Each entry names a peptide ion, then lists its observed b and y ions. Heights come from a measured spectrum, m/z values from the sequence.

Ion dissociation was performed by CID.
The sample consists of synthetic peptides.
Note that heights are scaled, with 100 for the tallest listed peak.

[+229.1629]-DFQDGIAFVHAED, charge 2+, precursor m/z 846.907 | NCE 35
{345.197, 5}(b1) {359.164, 3}(y6^2+)
{471.183, 17}(y4) {492.266, 1}(b2)
{570.252, 4}(y5) {601.278, 3}(y11^2+)
{620.324, 4}(b3) {674.812, 12}(y12^2+)
{680.348, 44}(b10^2+) {715.867, 34}(b11^2+)
{717.320, 11}(y6) {735.351, 25}(b4)
{780.388, 100}(b12^2+) {788.357, 13}(y7)
{792.373, 10}(b5) {901.441, 1}(y8)
{905.457, 11}(b6) {958.463, 11}(y9)
{976.494, 17}(b7) {1073.490, 3}(y10)
{1123.562, 16}(b8) {1222.631, 37}(b9)
{1348.617, 2}(y12) {1359.689, 1}(b10)

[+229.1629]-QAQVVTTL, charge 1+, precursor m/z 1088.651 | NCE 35
{358.229, 21}(b1) {429.266, 21}(b2)
{557.324, 82}(b3) {656.393, 100}(b4)
{755.461, 99}(b5) {856.509, 39}(b6)
{957.557, 17}(b7)

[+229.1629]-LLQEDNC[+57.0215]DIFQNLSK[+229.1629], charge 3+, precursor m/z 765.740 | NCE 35
{343.254, 10}(b1) {376.276, 34}(y1)
{409.750, 4}(y5^2+) {456.338, 4}(b2)
{463.308, 100}(y2) {483.285, 8}(y6^2+)
{576.392, 24}(y3) {584.397, 6}(b3)
{677.355, 2}(y9^2+) {690.435, 24}(y4)
{713.440, 6}(b4) {734.377, 14}(y10^2+)
{818.493, 8}(y5) {828.466, 4}(b5)
{942.509, 8}(b6) {965.562, 10}(y6)
{976.983, 4}(y14^2+) {1102.540, 4}(b7)
{1217.567, 14}(b8) {1330.651, 22}(b9)
{1477.719, 6}(b10)

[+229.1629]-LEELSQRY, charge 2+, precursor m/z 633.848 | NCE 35
{338.182, 3}(y2) {343.254, 7}(b1)
{462.725, 2}(y7^2+) {466.241, 4}(y3)
{472.297, 15}(b2) {543.311, 59}(b7^2+)
{553.273, 100}(y4) {601.339, 27}(b3)
{666.357, 16}(y5) {714.424, 15}(b4)
{795.400, 11}(y6) {801.456, 9}(b5)
{924.442, 12}(y7) {929.514, 8}(b6)

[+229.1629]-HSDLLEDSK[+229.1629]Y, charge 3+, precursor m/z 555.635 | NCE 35
{285.148, 3}(b3^2+) {341.690, 20}(b4^2+)
{398.232, 37}(b5^2+) {435.724, 10}(y5^2+)
{462.753, 100}(b6^2+) {492.266, 3}(y6^2+)
{520.267, 67}(b7^2+) {539.339, 20}(y2)
{563.783, 13}(b8^2+) {569.288, 3}(b3)
{626.371, 20}(y3) {682.372, 20}(b4)
{741.398, 30}(y4) {742.411, 13}(b9^2+)
{795.456, 20}(b5) {870.441, 13}(y5)
{924.499, 3}(b6)

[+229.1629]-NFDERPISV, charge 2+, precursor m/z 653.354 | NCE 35
{286.182, 2}(y5^2+) {344.213, 3}(b1)
{415.255, 3}(y4) {446.230, 11}(b5^2+)
{491.282, 3}(b2) {551.298, 4}(b7^2+)
{571.356, 7}(y5) {594.814, 4}(b8^2+)
{606.308, 100}(b3) {700.399, 86}(y6)
{735.351, 6}(b4) {815.426, 2}(y7)
{891.452, 3}(b5) {962.494, 3}(y8)

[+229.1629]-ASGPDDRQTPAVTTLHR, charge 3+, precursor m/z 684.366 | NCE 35
{301.207, 2}(b1) {388.239, 1}(b2)
{445.261, 3}(b3) {447.761, 2}(y8^2+)
{464.738, 7}(b7^2+) {498.285, 1}(y9^2+)
{528.767, 3}(b8^2+) {542.314, 2}(b4)
{562.315, 4}(y10^2+) {579.291, 4}(b9^2+)
{627.357, 8}(y5) {640.365, 45}(y11^2+)
{657.341, 68}(b5) {663.336, 43}(b11^2+)
{697.879, 100}(y12^2+) {726.426, 3}(y6)
{755.392, 2}(y13^2+) {763.394, 4}(b13^2+)
{772.367, 12}(b6) {797.463, 3}(y7)
{813.918, 5}(b14^2+) {832.429, 3}(y15^2+)
{870.460, 8}(b15^2+) {875.945, 8}(y16^2+)
{894.516, 11}(y8) {938.989, 13}(b16^2+)
{995.563, 2}(y9) {1123.622, 4}(y10)

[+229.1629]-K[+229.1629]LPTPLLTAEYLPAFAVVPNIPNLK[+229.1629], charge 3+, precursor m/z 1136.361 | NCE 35
{376.276, 7}(y1) {489.360, 3}(y2)
{512.821, 2}(y7^2+) {554.878, 5}(b6^2+)
{562.355, 3}(y8^2+) {587.428, 1}(b1)
{611.890, 1}(y9^2+) {697.463, 2}(b9^2+)
{700.512, 20}(b2) {756.461, 1}(y12^2+)
{761.984, 13}(b10^2+) {797.565, 1}(b3)
{804.987, 6}(y13^2+) {813.540, 3}(y5)
{843.516, 20}(b11^2+) {861.529, 3}(y14^2+)
{898.613, 9}(b4) {900.058, 58}(b12^2+)
{927.582, 5}(y6) {943.061, 20}(y15^2+)
{948.584, 5}(b13^2+) {984.103, 8}(b14^2+)
{995.665, 3}(b5) {1007.582, 3}(y16^2+)
{1024.635, 97}(y7) {1043.101, 6}(y17^2+)
{1057.637, 18}(b15^2+) {1093.156, 43}(b16^2+)
{1108.749, 14}(b6) {1123.704, 18}(y8)
{1142.690, 20}(b17^2+) {1192.224, 100}(b18^2+)
{1221.833, 2}(b7) {1222.772, 12}(y9)
{1240.750, 3}(b19^2+) {1293.809, 9}(y10)
{1322.881, 3}(b8) {1354.285, 30}(y23^2+)
{1393.918, 1}(b9) {1402.840, 2}(b22^2+)
{1410.828, 1}(y24^2+) {1440.878, 4}(y11)
{1459.862, 6}(b23^2+) {1511.915, 2}(y12)
{1516.404, 3}(b24^2+) {1522.961, 2}(b10)
{1608.968, 24}(y13) {1686.024, 3}(b11)
{1722.052, 2}(y14) {1799.108, 16}(b12)
{1885.115, 1}(y15) {1896.161, 5}(b13)
{1967.198, 1}(b14)

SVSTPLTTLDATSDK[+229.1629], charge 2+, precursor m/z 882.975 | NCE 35
{274.140, 1}(b3) {375.187, 2}(b4)
{376.276, 40}(y1) {472.240, 2}(b5)
{489.769, 11}(y7^2+) {491.303, 7}(y2)
{540.293, 3}(y8^2+) {578.335, 4}(y3)
{585.324, 3}(b6) {590.817, 3}(y9^2+)
{647.359, 4}(y10^2+) {679.382, 7}(y4)
{686.372, 4}(b7) {695.885, 23}(y11^2+)
{746.409, 6}(y12^2+) {750.419, 8}(y5)
{787.420, 9}(b8) {789.925, 83}(y13^2+)
{839.459, 27}(y14^2+) {865.446, 100}(y6)
{900.504, 4}(b9) {978.531, 19}(y7)
{1015.531, 4}(b10) {1079.578, 7}(y8)
{1086.568, 3}(b11) {1180.626, 10}(y9)
{1187.615, 4}(b12) {1274.647, 12}(b13)
{1293.710, 6}(y10) {1389.674, 4}(b14)
{1390.763, 6}(y11)

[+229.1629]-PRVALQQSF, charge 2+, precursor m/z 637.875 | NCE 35
{253.118, 11}(y2) {327.223, 7}(b1)
{381.177, 5}(y3) {383.760, 8}(b5^2+)
{447.790, 41}(b6^2+) {474.767, 7}(y8^2+)
{483.324, 2}(b2) {509.235, 6}(y4)
{511.819, 100}(b7^2+) {555.335, 94}(b8^2+)
{582.393, 13}(b3) {622.320, 7}(y5)
{653.430, 11}(b4) {693.357, 2}(y6)
{766.514, 28}(b5) {894.572, 43}(b6)
{1022.631, 16}(b7) {1109.663, 2}(b8)